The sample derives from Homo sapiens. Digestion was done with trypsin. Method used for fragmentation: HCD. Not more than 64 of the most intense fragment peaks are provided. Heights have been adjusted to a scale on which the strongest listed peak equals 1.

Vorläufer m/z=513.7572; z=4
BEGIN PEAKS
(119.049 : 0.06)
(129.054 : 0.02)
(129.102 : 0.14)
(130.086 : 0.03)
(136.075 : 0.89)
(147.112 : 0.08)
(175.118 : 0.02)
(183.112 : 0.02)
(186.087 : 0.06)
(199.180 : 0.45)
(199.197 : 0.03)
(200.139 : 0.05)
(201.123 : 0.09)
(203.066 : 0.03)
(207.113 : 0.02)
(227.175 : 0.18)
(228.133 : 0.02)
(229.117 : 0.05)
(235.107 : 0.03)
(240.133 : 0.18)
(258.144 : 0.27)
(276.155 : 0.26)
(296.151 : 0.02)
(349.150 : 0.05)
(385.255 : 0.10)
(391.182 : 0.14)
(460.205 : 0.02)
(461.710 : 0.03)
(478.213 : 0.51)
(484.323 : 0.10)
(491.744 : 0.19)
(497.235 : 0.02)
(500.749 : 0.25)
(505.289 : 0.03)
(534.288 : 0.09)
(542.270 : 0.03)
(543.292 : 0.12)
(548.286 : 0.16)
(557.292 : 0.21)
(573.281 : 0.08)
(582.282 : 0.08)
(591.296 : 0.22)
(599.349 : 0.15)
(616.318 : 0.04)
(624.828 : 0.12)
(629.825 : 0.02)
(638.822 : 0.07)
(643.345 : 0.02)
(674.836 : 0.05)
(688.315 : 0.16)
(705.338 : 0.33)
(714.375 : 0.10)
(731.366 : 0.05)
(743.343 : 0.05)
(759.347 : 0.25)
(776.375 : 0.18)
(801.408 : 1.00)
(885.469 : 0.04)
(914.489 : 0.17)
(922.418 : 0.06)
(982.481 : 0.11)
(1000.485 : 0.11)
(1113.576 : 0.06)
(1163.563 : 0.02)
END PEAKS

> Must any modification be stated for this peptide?
None.

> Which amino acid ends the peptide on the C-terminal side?
Lysine (K).

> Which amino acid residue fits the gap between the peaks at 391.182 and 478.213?
Peak-to-peak difference 87.031; matches serine (S), residue mass 87.032.

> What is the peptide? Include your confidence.
EKQEKEIDIYANLSDEK, probability 99%

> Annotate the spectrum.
{"136.08": "imm(Y)", "478.21": "y4", "705.34": "y6", "258.14": "b2", "276.16": "y2", "500.75": "b8++", "759.35": "y7-NH3", "591.30": "y5", "557.29": "b9++", "491.74": "b8-H2O++", "240.13": "b2-H2O", "776.38": "y7", "548.29": "b9-H2O++", "688.32": "y6-NH3", "129.10": "y1-H2O", "391.18": "y3", "1000.49": "b8", "982.48": "b8-H2O", "201.12": "internal-LS", "573.28": "y5-H2O", "147.11": "y1", "638.82": "b10++", "186.09": "internal-AN", "1113.58": "b9", "922.42": "y8-NH3", "731.37": "b12++", "200.14": "internal-NL-CO", "229.12": "internal-ID", "349.15": "internal-YAN", "885.47": "b7", "203.07": "internal-SD", "130.09": "y1-NH3", "235.11": "internal-YA", "461.71": "y8-NH3++", "643.35": "b5", "497.24": "b4-H2O", "207.11": "internal-YA-CO", "228.13": "internal-NL", "460.21": "y4-H2O", "183.11": "internal-LS-H2O", "296.15": "y5++"}

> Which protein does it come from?
UPF0547 protein C16orf87 (C16orf87, Q6PH81), residues 116 to 132.

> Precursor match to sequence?
Error in ppm: -3.0 (calculated m/z 513.7587).